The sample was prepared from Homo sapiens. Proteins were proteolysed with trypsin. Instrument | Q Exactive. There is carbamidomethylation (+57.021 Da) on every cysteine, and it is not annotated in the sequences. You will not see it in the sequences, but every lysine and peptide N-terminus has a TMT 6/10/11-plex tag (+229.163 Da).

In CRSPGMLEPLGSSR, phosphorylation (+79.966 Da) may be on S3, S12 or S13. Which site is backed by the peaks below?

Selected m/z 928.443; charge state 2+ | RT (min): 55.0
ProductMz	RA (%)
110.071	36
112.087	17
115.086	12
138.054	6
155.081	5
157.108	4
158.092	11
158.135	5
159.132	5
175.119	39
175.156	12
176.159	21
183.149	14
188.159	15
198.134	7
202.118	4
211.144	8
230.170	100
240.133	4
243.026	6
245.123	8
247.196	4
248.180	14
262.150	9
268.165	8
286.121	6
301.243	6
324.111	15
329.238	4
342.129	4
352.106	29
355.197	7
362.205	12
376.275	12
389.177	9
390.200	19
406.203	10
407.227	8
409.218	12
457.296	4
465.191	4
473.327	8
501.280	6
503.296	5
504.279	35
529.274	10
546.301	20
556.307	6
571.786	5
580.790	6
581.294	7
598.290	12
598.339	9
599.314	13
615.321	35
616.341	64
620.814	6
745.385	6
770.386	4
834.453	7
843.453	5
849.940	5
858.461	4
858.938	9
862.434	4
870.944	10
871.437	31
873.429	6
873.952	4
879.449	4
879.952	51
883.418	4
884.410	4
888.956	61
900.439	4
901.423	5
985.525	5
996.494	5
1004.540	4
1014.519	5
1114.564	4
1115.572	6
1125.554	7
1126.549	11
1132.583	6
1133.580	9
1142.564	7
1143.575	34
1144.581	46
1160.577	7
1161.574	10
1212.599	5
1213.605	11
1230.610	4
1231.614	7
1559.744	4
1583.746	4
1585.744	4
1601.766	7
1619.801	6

S3, not S12, is consistent with y4 at 406.203, y6 at 616.341 and y11 at 1143.575. Fits S3, not S13: y4 at 406.203, y6 at 616.341 and y11 at 1143.575. The modification lies on S3, hence CRS[Phospho]PGMLEPLGSSR.

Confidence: 99%
Interpreted peaks:
175.119: y1 +R
262.150: y2 +S
406.203: y4 +GS
616.341: y6 +PL
745.385: y7 +E
858.461: y8 +L
1143.575: y11 +PGM
390.200: b1 +C
546.301: b2 +R
157.108: y1-H2O
158.092: y1-NH3
245.123: y2-NH3
389.177: y4-NH3
501.280: y5-H2O
599.314: y6-NH3
1126.549: y11-NH3
1212.599: y12-H3PO4
529.274: b2-NH3
615.321: b3-H3PO4
900.439: b6-H3PO4
1142.564: b8-H3PO4
571.786: b8-H3PO4^2
362.205: a1
879.449: p-H3PO4^2
268.165: int. PLG
286.121: int. PGM
355.197: int. PLGS
112.087: imm R-NH3
230.170: whole tag
1144.581: y11 13C